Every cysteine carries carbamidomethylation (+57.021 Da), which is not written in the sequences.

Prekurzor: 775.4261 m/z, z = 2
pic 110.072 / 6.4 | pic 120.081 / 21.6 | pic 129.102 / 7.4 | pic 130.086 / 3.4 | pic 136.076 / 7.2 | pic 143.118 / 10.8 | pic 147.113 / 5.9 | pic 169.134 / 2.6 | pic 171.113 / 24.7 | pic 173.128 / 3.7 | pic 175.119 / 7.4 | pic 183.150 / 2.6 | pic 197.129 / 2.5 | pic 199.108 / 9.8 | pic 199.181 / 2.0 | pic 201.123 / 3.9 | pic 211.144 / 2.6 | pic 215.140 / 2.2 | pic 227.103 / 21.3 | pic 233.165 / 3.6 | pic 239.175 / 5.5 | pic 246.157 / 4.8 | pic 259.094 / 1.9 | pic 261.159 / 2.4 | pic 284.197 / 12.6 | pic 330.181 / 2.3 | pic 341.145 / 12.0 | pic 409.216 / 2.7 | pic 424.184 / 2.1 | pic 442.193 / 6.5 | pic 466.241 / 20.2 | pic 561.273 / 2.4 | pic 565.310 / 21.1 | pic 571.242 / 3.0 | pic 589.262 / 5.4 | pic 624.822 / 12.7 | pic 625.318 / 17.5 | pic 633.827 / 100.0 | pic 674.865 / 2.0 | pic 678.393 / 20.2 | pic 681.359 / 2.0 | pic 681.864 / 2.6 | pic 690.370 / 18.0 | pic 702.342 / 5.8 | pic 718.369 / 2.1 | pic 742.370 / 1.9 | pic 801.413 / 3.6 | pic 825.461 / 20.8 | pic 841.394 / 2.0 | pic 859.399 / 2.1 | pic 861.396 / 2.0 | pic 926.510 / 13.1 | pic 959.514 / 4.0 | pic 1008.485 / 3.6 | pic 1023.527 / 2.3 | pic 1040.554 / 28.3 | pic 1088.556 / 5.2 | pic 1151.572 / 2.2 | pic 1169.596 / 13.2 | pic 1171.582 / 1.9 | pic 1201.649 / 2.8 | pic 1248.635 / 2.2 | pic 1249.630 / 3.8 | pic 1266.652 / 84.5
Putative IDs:
  GLLPENTFIVGYAR (0.99)
Matched intensity: 86%
Taxon: Homo sapiens
Measured neutral mass: 1548.838 Da
Residues the ladder does not order: G1-L2
Marked peaks: 633.827 is y11^2; 1266.652 is y11; 1040.554 is y9; 171.113 is b2; 120.081 is immonium F; 227.103 is internal-PE; 565.310 is y5; 825.461 is y7; 466.241 is y4; 678.393 is y6; 690.370 is y12^2; 625.318 is y11-NH3^2; 1169.596 is y10; 926.510 is y8; 624.822 is y11-H2O^2; 284.197 is b3; 341.145 is internal-PEN; 143.118 is a2; 199.108 is internal-PE-CO; 175.119 is y1; 136.076 is immonium Y; 442.193 is internal-PENT; 702.342 is internal-PENTFI; 589.262 is internal-PENTF; 246.157 is y2; 1249.630 is y11-NH3; 233.165 is internal-FI-CO; 409.216 is y3; 211.144 is internal-LP; 183.150 is internal-LP-CO; 681.864 is y12-H2O^2 13C; 261.159 is internal-FI; 1023.527 is y9-NH3; 1248.635 is y11-H2O; 681.359 is y12-H2O^2

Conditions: Taxonomy: Homo sapiens. The sample: material: glioblastoma cell line cells. Precursor fragmentation: HCD.